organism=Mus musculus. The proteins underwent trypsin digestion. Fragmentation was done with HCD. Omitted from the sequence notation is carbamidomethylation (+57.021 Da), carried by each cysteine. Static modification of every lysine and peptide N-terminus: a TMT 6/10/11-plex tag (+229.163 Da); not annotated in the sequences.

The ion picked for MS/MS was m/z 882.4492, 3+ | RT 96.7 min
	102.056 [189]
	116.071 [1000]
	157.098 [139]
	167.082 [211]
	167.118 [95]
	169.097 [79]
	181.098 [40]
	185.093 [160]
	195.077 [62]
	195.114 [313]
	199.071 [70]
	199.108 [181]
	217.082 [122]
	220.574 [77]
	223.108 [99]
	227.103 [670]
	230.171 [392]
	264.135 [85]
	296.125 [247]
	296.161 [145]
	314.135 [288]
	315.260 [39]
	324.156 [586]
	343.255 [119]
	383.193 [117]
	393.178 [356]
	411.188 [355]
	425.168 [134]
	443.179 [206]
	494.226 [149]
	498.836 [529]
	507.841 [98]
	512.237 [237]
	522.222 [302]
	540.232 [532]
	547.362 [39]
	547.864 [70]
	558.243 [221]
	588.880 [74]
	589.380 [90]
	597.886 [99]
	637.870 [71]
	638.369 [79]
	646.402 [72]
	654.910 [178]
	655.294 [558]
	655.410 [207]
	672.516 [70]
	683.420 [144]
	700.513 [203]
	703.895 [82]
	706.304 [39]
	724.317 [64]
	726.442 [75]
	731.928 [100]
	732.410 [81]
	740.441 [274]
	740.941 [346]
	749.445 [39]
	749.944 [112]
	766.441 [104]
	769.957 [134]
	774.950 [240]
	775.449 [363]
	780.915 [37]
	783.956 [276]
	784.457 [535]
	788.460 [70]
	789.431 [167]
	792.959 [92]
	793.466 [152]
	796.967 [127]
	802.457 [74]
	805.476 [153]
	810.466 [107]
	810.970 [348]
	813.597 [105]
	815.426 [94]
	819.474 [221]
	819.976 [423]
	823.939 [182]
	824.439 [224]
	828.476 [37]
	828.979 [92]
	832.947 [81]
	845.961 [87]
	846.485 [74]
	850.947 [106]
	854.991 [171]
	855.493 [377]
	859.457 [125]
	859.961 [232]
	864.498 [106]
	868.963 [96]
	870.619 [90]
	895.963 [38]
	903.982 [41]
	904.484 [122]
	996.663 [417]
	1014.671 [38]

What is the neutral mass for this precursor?
Computed: 2644.326 Da. Method: (m/z − 1.00728) × 3.

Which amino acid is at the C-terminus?
Proline, written P.

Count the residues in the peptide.
22 residues in total.

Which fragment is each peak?
116.071 -> y1, 558.243 -> y5, 655.294 -> y6, 343.255 -> b1, 700.513 -> b2, 813.597 -> b3, 870.619 -> b4, 703.895 -> b9(2+), 732.410 -> b10(2+), 789.431 -> b11(2+), 832.947 -> b12(2+), 903.982 -> b14(2+), 227.103 -> y2-H2O, 314.135 -> y3-H2O, 443.179 -> y4-H2O, 540.232 -> y5-H2O, 724.317 -> y7-H2O, 996.663 -> b6-H3PO4, 498.836 -> b6-H3PO4(2+), 547.362 -> b7-H3PO4(2+), 597.886 -> b8-H3PO4(2+), 637.870 -> b8-H2O(2+), 638.369 -> b8-NH3(2+), 654.910 -> b9-H3PO4(2+), 683.420 -> b10-H3PO4(2+), 740.441 -> b11-H3PO4(2+), 780.915 -> b11-NH3(2+), 783.956 -> b12-H3PO4(2+), 823.939 -> b12-H2O(2+), 824.439 -> b12-NH3(2+), 819.474 -> b13-H3PO4(2+), 859.457 -> b13-H2O(2+), 859.961 -> b13-NH3(2+), 854.991 -> b14-H3PO4(2+), 315.260 -> a1, 672.516 -> a2, 157.098 -> int(PS-CO), 167.082 -> int(PS-H2O), 167.118 -> int(PP-CO), 169.097 -> int(AP), 181.098 -> int(PT-H2O), 185.093 -> int(PS), 195.114 -> int(PP), 199.071 -> int(ES-H2O), 199.108 -> int(PT), 217.082 -> int(ES), 324.156 -> int(PPE), 411.188 -> int(SPPE), 102.056 -> E immonium, 230.171 -> whole tag, 655.410 -> b9-H3PO4(2+) M+1, 740.941 -> b11-H3PO4(2+) M+1, 819.976 -> b13-H3PO4(2+) M+1

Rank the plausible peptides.
LKLGGS(+79.97)PTNGNSAAPSPPESEP - good